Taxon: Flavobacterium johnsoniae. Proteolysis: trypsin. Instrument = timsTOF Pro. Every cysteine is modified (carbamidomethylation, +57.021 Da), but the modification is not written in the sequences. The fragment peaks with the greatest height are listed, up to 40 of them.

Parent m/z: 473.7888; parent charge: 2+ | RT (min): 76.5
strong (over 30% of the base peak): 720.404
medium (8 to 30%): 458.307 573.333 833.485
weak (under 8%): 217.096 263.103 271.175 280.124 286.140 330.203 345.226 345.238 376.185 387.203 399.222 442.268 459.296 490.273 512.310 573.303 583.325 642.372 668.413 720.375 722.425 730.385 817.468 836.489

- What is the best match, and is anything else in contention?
  LLFDLGLR
How sure: secure, 99%

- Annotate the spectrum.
  * 263.103 = internal-FD
* 271.175 = y2-NH3
* 286.140 = internal-DLG
* 345.226 = y3
* 376.185 = internal-LFD
* 399.222 = internal-DLGL
* 458.307 = y4
* 573.333 = y5
* 720.404 = y6
* 833.485 = y7

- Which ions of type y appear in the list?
  y3, y4, y5, y6 and y7.

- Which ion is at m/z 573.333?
  The peak at m/z 573.333 is the ion y5, which here means the last 5 residues (DLGLR), charge 1+.

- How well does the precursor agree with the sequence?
  -1.8 ppm, based on a calculated m/z of 473.7897.

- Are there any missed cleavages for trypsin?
  No.